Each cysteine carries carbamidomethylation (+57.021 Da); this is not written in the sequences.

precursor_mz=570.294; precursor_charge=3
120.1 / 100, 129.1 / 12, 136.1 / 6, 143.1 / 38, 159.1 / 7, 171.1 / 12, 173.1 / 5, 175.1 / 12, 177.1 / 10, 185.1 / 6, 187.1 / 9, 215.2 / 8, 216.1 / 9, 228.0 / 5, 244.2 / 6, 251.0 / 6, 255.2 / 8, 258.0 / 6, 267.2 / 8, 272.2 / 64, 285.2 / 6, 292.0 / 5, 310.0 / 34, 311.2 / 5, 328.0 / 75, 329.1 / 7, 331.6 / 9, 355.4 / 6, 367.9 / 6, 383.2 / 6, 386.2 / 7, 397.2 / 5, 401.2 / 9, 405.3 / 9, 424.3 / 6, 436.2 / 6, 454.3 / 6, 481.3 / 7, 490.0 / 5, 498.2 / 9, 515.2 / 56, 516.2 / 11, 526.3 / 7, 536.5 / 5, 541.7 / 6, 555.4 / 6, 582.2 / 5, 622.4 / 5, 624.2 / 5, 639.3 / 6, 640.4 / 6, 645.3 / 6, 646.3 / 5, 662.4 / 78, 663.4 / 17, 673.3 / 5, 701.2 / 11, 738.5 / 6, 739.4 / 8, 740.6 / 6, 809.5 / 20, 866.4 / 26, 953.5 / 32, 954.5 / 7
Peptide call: GLNTLTGVSGFFNEPR [secure, 99%]
Modified residues: none | Formula: C76H117N21O24 | Calculated mass: 1707.8580 Da | Backbone bonds with an ion: 12 of 15 | Order taken from the database: G1-L2, L5-T6, G7-V8
Annotated peaks: 120.1 (imm. F) | 143.1 (a2) | 171.1 (b2) | 175.1 (y1) | 255.2 (y2-17) | 267.2 (b3-18) | 272.2 (y2) | 285.2 (b3) | 331.6 (y5^2+) | 383.2 (y3-18) | 386.2 (b4) | 401.2 (y3) | 405.3 (y6^2+) | 481.3 (b5-18) | 498.2 (y4-17) | 515.2 (y4) | 516.2 (y4 isotope) | 555.4 (y10^2+) | 645.3 (y5-17) | 662.4 (y5) | 663.4 (y5 isotope) | 739.4 (b8-17) | 809.5 (y6) | 866.4 (y7) | 953.5 (y8) | 954.5 (y8 isotope)

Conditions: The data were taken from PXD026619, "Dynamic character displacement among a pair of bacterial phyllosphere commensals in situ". Organisms in this study: Rhizobium sp. Leaf68 and Sphingomonas sp. Leaf257. Proteolysis: trypsin. Setup: Orbitrap Fusion, HCD. Fragment tolerance: 0.5 m/z.